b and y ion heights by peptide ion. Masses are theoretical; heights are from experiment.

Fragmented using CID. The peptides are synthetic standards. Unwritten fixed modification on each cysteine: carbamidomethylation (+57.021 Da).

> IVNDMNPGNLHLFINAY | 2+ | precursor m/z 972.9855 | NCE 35
1732.811 / 2 "y15",
1692.853 / 1 "b15",
1618.768 / 1 "y14",
1578.810 / 14 "b14",
1503.741 / 5 "y13",
1465.726 / 8 "b13",
1372.701 / 13 "y12",
1318.657 / 5 "b12",
1258.658 / 53 "y11",
1205.573 / 6 "b11",
1161.605 / 3 "y10",
1104.584 / 4 "y9",
1068.514 / 6 "b10",
990.541 / 8 "y8",
955.430 / 100 "b9",
916.443 / 26 "y16 2+",
882.448 / 62 "b16 2+",
877.457 / 11 "y7",
866.909 / 27 "y15 2+",
846.930 / 15 "b15 2+",
841.387 / 6 "b8",
789.909 / 5 "b14 2+",
784.366 / 6 "b7",
752.374 / 4 "y13 2+",
740.398 / 13 "y6",
733.366 / 2 "b13 2+",
687.313 / 59 "b6",
686.854 / 3 "y12 2+",
659.832 / 8 "b12 2+",
629.833 / 3 "y11 2+",
627.314 / 14 "y5",
581.306 / 4 "y10 2+",
573.270 / 5 "b5",
480.245 / 6 "y4",
442.230 / 3 "b4",
367.161 / 4 "y3"

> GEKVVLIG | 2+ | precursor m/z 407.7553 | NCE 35
739.471 / 2 "b7",
628.439 / 4 "y6",
626.387 / 45 "b6",
513.303 / 11 "b5",
500.344 / 2 "y5",
414.235 / 2 "b4",
401.276 / 5 "y4",
379.245 / 4 "y7 2+",
370.239 / 100 "b7 2+",
315.166 / 4 "b3",
313.697 / 2 "b6 2+",
302.207 / 6 "y3",
189.123 / 9 "y2",
187.071 / 2 "b2"

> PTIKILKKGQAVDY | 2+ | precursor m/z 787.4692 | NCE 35
1262.747 / 4 "y11",
1178.762 / 1 "b11",
1134.652 / 11 "y10",
1107.725 / 3 "b10",
1021.568 / 16 "y9",
979.666 / 2 "b9",
922.645 / 7 "b8",
908.484 / 11 "y8",
794.550 / 2 "b7",
780.389 / 4 "y7",
738.943 / 5 "y13 2+",
696.932 / 100 "b13 2+",
688.419 / 20 "y12 2+",
666.455 / 13 "b6",
652.294 / 3 "y6",
639.419 / 39 "b12 2+",
631.877 / 5 "y11 2+",
595.272 / 2 "y5",
589.885 / 7 "b11 2+",
554.366 / 5 "b10 2+",
553.371 / 7 "b5",
490.337 / 1 "b9 2+",
467.214 / 2 "y4",
440.287 / 6 "b4",
397.779 / 1 "b7 2+",
396.177 / 1 "y3",
312.192 / 1 "b3",
297.108 / 2 "y2"

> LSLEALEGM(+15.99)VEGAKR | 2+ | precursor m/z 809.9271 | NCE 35
1444.735 / 4 "b14",
1316.640 / 4 "b13",
1305.647 / 8 "y12",
1188.582 / 12 "b11",
1176.604 / 31 "y11",
1105.567 / 46 "y10",
1059.539 / 8 "b10",
992.483 / 73 "y9",
960.471 / 4 "b9",
863.440 / 100 "y8",
756.414 / 12 "b7",
753.385 / 15 "y14 2+",
709.869 / 27 "y13 2+",
659.383 / 19 "y6",
653.327 / 15 "y12 2+",
627.371 / 8 "b6",
588.806 / 19 "y11 2+",
560.315 / 27 "y5",
553.287 / 4 "y10 2+",
514.287 / 12 "b5",
496.745 / 23 "y9 2+",
443.250 / 4 "b4",
432.224 / 4 "y8 2+",
431.272 / 38 "y4",
314.207 / 8 "b3"

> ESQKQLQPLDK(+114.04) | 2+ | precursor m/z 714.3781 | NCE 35
1167.600 / 10 "b10",
1083.616 / 2 "y8",
1052.573 / 5 "b9",
955.521 / 1 "y7",
939.489 / 1 "b8",
842.437 / 45 "b7",
827.462 / 3 "y6",
649.857 / 3 "y10 2+",
606.341 / 1 "y9 2+",
601.294 / 2 "b5",
586.320 / 100 "y4",
584.304 / 2 "b10 2+",
526.790 / 2 "b9 2+",
489.267 / 2 "y3",
376.183 / 9 "y2",
345.140 / 1 "b3",
261.156 / 7 "y1"